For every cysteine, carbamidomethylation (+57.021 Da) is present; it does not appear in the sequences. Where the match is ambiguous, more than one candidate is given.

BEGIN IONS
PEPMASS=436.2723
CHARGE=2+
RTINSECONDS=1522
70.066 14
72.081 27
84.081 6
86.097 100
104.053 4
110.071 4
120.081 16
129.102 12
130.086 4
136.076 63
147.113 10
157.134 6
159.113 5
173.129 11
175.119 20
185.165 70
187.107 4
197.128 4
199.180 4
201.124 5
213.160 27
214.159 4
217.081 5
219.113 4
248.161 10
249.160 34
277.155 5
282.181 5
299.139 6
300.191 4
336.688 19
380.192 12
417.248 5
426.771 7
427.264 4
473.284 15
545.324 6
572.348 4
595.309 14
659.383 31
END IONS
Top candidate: IVSVGGIAR
Reliability: 98%
Competing matches: n/a
Modified residues: none
Formula: C38H70N12O11
Mass error: +1.5 ppm
From protein: Uncharacterized protein (PSYICH_LOCUS5404, A0A9P0CRH0)
Organism: Psylliodes chrysocephalus
Measured neutral mass: 870.530 Da
What each peak is: immonium V 72.081, immonium L/I 86.097, internal VS-CO 159.113, y1 175.119, a2 185.165, internal VS 187.107, b2 213.160, b3-H2O 282.181, b3 300.191, parent-H2O++ 427.264, y5 473.284, y6 572.348, y7 659.383

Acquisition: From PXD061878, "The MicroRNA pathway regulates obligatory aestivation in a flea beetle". Origin (species): Psylliodes chrysocephalus. Experimental condition: material: whole body, adult females (pool of 4). enzyme=trypsin. Precursors were fragmented using HCD; instrument: Q Exactive.